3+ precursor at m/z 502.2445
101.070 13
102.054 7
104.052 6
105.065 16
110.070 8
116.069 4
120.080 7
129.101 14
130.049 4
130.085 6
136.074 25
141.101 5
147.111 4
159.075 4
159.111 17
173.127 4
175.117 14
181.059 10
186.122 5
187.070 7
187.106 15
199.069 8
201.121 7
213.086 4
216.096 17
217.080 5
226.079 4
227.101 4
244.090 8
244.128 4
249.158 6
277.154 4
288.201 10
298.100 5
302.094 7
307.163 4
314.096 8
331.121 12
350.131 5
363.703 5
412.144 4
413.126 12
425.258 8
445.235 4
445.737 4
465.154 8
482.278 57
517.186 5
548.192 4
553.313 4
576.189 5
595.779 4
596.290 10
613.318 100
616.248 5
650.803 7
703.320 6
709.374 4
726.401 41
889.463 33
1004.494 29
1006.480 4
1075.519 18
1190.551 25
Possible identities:
1) VSQDADYIMGHLR 99%
Modified residues: none; Elemental formula: C64H101N19O21S; Calculated mass: 1503.7140 Da; Mass error: -1.6 ppm; Bond coverage: 12 of 12; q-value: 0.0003
Fragment ions:
  613.318 y5
  482.278 y4
  726.401 y6
  889.463 y7
  1004.494 y8
  136.074 imm Y
  1190.551 y10
  1075.519 y9
  216.096 int SQ
  159.111 a2
  187.106 b2
  175.117 y1
  101.070 imm Q
  331.121 int SQD
  596.290 y5-NH3
  288.201 y2
  110.070 imm H
  425.258 y3
  244.090 int QD
  465.154 int DADY
  302.094 int DAD
  187.070 int DA
  650.803 y11-H2O²⁺
  703.320 y12²⁺
  249.158 int YI-CO
  104.052 imm M
  350.131 int ADY
  363.703 y6²⁺
  616.248 b6
  277.154 int YI
  595.779 y10²⁺
  445.737 y7²⁺ 13C
  709.374 y6-NH3
  159.075 int DA-CO
  445.235 y7²⁺
  307.163 y5²⁺

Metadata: Species sampled: Blautia producta ATCC 27340 = DSM 2950. Cells were lysed by freeze-thaw in guanidine buffer. Large proteins were depleted by ACN precipitation with NaCl/TFA (acidic) or TEAB (basic). Samples were trypsin-digested for bottom-up C18 nanoLC-MS/MS (Q Exactive Plus, DDA HCD) or run intact by top-down C4 LC-FAIMS-MS/MS (Orbitrap Fusion Lumos). Conditions of this sample: strain: DSM 2950; genome: CP039126; material: cells; time: exponential phase; medium: YCFA; extract: low-molecular-weight fraction, basic depletion (ACN/TEAB). The proteins were cleaved with trypsin. Ions fragmented via HCD.